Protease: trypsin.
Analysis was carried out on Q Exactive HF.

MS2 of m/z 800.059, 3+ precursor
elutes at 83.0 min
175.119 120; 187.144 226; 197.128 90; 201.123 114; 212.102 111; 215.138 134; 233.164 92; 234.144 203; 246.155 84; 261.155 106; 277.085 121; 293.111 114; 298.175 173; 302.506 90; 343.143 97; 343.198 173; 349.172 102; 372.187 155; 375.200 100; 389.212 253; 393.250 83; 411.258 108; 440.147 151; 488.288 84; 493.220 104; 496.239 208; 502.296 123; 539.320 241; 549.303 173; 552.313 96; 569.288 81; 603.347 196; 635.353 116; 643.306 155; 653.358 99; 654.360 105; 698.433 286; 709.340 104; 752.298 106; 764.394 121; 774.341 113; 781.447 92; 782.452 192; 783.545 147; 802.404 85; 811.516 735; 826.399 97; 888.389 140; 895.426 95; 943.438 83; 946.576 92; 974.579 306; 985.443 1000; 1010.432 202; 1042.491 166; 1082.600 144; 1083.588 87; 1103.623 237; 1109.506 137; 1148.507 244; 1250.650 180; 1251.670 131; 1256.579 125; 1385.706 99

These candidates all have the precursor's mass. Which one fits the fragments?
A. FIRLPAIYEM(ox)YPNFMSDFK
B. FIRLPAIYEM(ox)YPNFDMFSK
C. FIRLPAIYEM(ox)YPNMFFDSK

C fits best. Count of matched b and y ions: 13 for A, 13 for B and 16 for C.

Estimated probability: 0.99
What each peak is:
- y2, 234.144
- y3, 349.172
- y4, 496.239
- y5, 643.306
- y6, 774.341
- y7, 888.389
- y8, 985.443
- y8^2, 493.220
- y9, 1148.507
- b2, 261.155
- b6, 698.433
- b7, 811.516
- b8, 974.579
- b9, 1103.623
- b9^2, 552.313
- b10, 1250.650
- a2, 233.164
- int PN, 212.102
- int EM(ox), 277.085
- int YE, 293.111
- int PNM, 343.143
- int YEM(ox), 440.147